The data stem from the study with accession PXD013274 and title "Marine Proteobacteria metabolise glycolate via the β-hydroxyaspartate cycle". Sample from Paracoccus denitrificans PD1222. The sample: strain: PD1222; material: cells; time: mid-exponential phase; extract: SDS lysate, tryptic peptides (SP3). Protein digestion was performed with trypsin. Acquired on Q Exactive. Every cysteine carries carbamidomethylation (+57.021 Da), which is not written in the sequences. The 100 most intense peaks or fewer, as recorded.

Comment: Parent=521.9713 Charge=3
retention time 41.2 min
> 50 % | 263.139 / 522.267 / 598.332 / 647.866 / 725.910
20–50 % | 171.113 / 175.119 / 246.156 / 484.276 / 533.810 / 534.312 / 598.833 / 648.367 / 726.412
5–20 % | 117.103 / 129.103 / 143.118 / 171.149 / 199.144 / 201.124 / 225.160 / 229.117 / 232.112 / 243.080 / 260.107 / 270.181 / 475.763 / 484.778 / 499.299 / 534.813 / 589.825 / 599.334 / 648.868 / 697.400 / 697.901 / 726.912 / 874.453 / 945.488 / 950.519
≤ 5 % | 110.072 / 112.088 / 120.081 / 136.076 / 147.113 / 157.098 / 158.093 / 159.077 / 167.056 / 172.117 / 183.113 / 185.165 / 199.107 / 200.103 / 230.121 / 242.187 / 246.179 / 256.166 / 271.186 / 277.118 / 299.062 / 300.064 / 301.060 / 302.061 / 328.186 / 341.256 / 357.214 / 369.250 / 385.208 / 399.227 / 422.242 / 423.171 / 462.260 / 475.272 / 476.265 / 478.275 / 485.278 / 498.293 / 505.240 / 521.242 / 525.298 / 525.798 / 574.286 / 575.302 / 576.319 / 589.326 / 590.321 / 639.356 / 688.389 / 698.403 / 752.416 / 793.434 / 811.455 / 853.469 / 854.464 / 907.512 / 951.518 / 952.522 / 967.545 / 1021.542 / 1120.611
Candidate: LGVVEVPTNRPVQR
Probability: 99%
Lower-ranked matches: none
PTMs: none
Chemical formula: C68H118N22O20
Calculated monoisotopic mass: 1562.8893 Da
Cleavages seen: 8 of 13
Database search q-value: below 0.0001
Order not fixed by the main ion series: P7-R10, P11-Q13
Fragment ions: 112.088 Imm-R-NH3, 129.103 internal-GV-CO, 143.118 a2, 157.098 internal-GV, 158.093 y1-NH3, 171.113 b2, 171.149 internal-VV-CO, 172.117 b2 M+1, 175.119 y1, 199.107 internal-PT, 199.144 internal-VV, 201.124 internal-VE-CO, 229.117 internal-VE, 230.121 internal-VE M+1, 242.187 a3, 256.166 internal-GVV, 270.181 b3, 271.186 b3 M+1, 328.186 internal-VVE, 341.256 a4, 369.250 b4, 385.208 internal-GVVE, 475.272 y8-H2O^2, 475.763 y8-NH3^2, 476.265 y8-NH3^2 M+1, 484.276 y8^2, 484.778 y8^2 M+1, 485.278 y8^2 M+2, 498.293 b5, 499.299 y4, 525.298 y9-NH3^2, 525.798 y9-NH3^2 M+1, 533.810 y9^2, 534.312 y9^2 M+1, 534.813 y9^2 M+2, 589.326 y10-H2O^2, 589.825 y10-H2O^2 M+1, 598.332 y10^2, 598.833 y10^2 M+1, 599.334 y10^2 M+2, 639.356 y11-NH3^2, 647.866 y11^2, 648.367 y11^2 M+1, 648.868 y11^2 M+2, 688.389 y12-H2O^2, 697.400 y12^2, 697.901 y12^2 M+1, 698.403 y12^2 M+2, 725.910 y13^2, 726.412 y13^2 M+1, 726.912 y13^2 M+2, 752.416 y6-NH3, 853.469 y7-NH3, 950.519 y8-NH3, 951.518 y8-NH3 M+1, 952.522 y8-NH3 M+2, 967.545 y8